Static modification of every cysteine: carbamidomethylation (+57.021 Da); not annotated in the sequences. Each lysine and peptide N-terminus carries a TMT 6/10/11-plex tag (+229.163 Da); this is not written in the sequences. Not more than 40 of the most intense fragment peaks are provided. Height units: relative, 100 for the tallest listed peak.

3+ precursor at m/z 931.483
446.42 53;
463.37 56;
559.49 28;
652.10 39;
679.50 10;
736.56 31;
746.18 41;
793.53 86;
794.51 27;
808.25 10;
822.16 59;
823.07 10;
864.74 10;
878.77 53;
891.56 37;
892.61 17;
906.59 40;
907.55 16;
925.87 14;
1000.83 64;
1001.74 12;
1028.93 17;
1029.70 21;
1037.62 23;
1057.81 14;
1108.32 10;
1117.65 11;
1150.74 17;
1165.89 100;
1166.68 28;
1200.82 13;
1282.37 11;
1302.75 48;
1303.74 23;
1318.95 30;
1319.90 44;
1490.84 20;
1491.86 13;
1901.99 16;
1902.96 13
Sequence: YLNRDPEGQPGGELMLGGTDSK
Conf.: very strong
PTMs: only the fixed ones
Formula: C114[13C]8H196N30[15N]2O40S
Calculated monoisotopic mass: 2791.4216 Da
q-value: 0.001
Specificity: one end was not made by the enzyme
Order taken from the database: L2-D5, P6-E7, G8-Q9, P10-E13, S21-K22
What each peak is: 446.42: b5++, 463.37: y2, 559.49: b7++, 652.10: b9++, 679.50: y4, 736.56: y5, 746.18: y13++, 793.53: y6, 794.51: y6 iso1, 822.16: b13++, 878.77: b14++, 891.56: b5, 892.61: b5 iso1, 906.59: y7, 907.55: y7 iso1, 925.87: p-H2O+++, 1000.83: b16++, 1028.93: b17++, 1037.62: y8, 1057.81: b18++, 1108.32: b19++, 1117.65: b7, 1150.74: y9, 1165.89: b20++, 1200.82: y21++, 1302.75: b9, 1303.74: b9 iso1, 1490.84: y13, 1491.86: y13 iso1, 1901.99: y17, 1902.96: y17 iso1

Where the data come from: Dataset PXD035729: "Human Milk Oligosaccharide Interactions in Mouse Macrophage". Species: Mus musculus. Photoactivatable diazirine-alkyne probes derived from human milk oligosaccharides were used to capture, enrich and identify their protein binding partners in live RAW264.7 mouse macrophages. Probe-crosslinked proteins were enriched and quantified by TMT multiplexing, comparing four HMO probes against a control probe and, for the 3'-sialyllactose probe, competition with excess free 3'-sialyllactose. Experimental condition: strain: RAW 264.7; material: macrophage cells; extract: streptavidin enrichment of probe-crosslinked proteins. Digestion: trypsin. Precursors were fragmented using CID. Fragment tolerance: 0.5 m/z.